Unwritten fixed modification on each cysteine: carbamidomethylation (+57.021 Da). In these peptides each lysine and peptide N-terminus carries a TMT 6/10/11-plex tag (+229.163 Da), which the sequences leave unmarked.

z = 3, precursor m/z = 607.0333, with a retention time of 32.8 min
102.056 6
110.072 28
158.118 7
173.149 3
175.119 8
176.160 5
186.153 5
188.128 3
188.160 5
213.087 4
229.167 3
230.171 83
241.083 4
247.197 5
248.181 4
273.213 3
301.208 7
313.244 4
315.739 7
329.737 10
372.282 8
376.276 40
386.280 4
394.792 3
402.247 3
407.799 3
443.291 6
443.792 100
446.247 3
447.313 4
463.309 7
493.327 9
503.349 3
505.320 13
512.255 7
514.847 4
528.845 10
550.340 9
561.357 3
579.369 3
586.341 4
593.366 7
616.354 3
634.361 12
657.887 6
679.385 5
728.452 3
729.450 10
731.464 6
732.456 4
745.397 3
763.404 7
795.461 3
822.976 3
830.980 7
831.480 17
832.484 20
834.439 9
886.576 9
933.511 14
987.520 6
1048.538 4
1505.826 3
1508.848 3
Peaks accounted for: b4^2+ at 443.792, tag ion at 230.171, y1 at 376.276, y6 at 933.511, y2 at 505.320, y3 at 634.361, b2^2+ at 329.737, b6^2+ at 528.845, y5 at 834.439, b4 at 886.576, b5^2+ at 493.327, y4 at 763.404, b7^2+ at 593.366, b1 at 301.208, Imm-E at 102.056, b8^2+ at 657.887, y7 at 1048.538, b3^2+ at 386.280, a1 at 273.213, y3-H2O at 616.354, y4-H2O at 745.397
Rank 1: AKIDVAEEEK
Estimated probability: 99%
Not ruled out: -
Error: +4.0 ppm | Bond coverage: 9 of 9 | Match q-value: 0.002 | Protein match: Troponin I, fast skeletal muscle (Tnni2, P13412) | Location: 70-79 | Observed mass: 1818.078 Da | Termini: one end was not made by the enzyme

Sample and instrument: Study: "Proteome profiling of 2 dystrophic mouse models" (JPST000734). The sample analysed here came from Mus musculus. The sample: strain: C57BL/6 background; material: tibialis anterior muscle; health: mixed: healthy and Duchenne muscular dystrophy models; time: 16 weeks of age; multiplexed genotypes: wild type, mdx, mdx52 (3 mice each); fraction: IEF fraction 54. Peptides were generated by digestion with trypsin. The peptide ions were fragmented by HCD; the mass spectrometer was Q Exactive.